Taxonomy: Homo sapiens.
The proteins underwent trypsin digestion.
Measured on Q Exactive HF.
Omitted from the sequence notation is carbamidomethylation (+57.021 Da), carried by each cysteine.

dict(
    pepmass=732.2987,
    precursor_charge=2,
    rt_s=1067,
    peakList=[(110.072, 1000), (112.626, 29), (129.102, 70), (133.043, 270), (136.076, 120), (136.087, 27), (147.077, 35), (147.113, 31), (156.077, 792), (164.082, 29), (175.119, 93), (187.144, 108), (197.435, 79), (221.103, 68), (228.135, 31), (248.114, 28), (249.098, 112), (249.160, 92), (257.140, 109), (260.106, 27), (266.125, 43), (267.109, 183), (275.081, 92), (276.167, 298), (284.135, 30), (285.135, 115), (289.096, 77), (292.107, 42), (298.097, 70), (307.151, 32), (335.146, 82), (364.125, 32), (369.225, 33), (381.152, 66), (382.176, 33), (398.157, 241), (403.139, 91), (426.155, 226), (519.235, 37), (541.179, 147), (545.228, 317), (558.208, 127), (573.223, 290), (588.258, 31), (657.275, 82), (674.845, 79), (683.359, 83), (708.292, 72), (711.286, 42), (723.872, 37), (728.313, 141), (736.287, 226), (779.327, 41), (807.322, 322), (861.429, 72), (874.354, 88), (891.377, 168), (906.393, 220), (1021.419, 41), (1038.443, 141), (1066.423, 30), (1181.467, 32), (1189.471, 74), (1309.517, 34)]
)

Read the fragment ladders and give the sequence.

The precursor sits at m/z 732.2987 with charge 2+, so the neutral mass is 1462.583 Da.

Take water plus a proton (19.018) as the start and read the y series from the C-terminus:
y1 156.077: +137.059 = H
y2 284.135: +128.058 = Q
y4 558.208: +274.073 = a gap that fits C(+57.02) + N (order open)
y5 657.275: +99.067 = V
y6 728.313: +71.038 = A
y7 891.377: +163.064 = Y
y8 1038.443: +147.066 = F
From the final y ion to the full peptide (MH+): 425.15 = a stretch of undetermined residues

The b series is read from the N-terminus and starts from a proton (1.007):
b? 289.096: +288.089 = a gap that fits C(+57.02) + Q (order open)
b? 426.155: +137.059 = H
b? 573.223: +147.068 = F
b? 736.287: +163.064 = Y
b? 807.322: +71.035 = A
b? 906.393: +99.071 = V
b? 1066.423: +160.030 = C(+57.02)
Beyond the last b ion, up to the whole peptide (MH+, less water): 379.16 = a stretch of undetermined residues

The complement of y 284.135 lies 114.04 from b 1066.423: N

What the steps support is (288.089 Da)HFYAVCNQH; they leave the rest open.

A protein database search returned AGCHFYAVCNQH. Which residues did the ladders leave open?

The gap of 288.089 is AGC[Carbamidomethyl], calculated 288.089.
Calculated mass 1462.587 Da; observed 1462.583 Da.

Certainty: confident
Annotation: 110.07 Imm-H, 133.04 Imm-C(cam), 136.08 Imm-Y, 156.08 y1, 257.14 internal HF-CO, 260.11 internal VC, 266.13 y2-H2O, 267.11 y2-NH3, 275.08 internal CN, 284.14 y2, 285.14 internal HF, 289.10 b3, 298.10 internal CH, 381.15 y3-NH3, 382.18 internal FYA, 403.14 internal CNQ, 426.16 b4, 519.24 internal HFYA, 541.18 y4-NH3, 545.23 a5, 558.21 y4, 573.22 b5, 588.26 y9++, 657.28 y5, 708.29 a6, 711.29 y6-NH3, 728.31 y6, 736.29 b6, 779.33 a7, 807.32 b7, 874.35 y7-NH3, 891.38 y7, 906.39 b8, 1021.42 y8-NH3, 1038.44 y8, 1066.42 b9